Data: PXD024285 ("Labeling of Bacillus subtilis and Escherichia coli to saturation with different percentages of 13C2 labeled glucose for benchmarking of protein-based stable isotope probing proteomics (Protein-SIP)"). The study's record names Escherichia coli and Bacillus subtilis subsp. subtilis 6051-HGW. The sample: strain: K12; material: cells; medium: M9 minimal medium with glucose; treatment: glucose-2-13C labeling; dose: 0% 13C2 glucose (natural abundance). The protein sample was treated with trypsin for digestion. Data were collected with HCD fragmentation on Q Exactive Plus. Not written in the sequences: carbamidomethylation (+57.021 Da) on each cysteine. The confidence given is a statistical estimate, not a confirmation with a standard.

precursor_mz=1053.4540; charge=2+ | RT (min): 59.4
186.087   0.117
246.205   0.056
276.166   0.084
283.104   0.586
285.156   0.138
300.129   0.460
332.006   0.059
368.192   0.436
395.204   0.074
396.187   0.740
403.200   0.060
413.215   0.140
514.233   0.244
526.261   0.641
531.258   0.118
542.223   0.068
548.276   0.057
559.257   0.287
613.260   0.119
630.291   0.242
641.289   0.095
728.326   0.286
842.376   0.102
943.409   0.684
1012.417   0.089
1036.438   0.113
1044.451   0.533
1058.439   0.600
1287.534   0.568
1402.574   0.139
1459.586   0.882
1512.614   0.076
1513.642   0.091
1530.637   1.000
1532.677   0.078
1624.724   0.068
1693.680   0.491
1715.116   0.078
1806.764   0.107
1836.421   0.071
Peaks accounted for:
mz,ion
276.166,y2
526.261,y4
641.289,y5
728.326,y6
842.376,y7
943.409,y8
1058.439,y9
1287.534,y11
1402.574,y12
1459.586,y13
1530.637,y14
1693.680,y15
1806.764,y16
186.087,b2
300.129,b3
413.215,b4
1512.614,y14-H2O
283.104,b3-NH3
395.204,b4-H2O
396.187,b4-NH3
559.257,b5-NH3
630.291,b6-NH3
1044.451,precursor-H2O++
285.156,int GNL
Possible peptides: {"QGNLYAGDTQN(deam)TNSDSYTR": "98%"}
Theoretical neutral mass: 2104.8934 Da
Matched intensity: 83%
Cleavages seen: 14 of 18
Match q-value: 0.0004
Protein's organism: Escherichia coli
Order not shown by the fragments: Q1-G2, T9-Q10, S16-Y17, T18-R19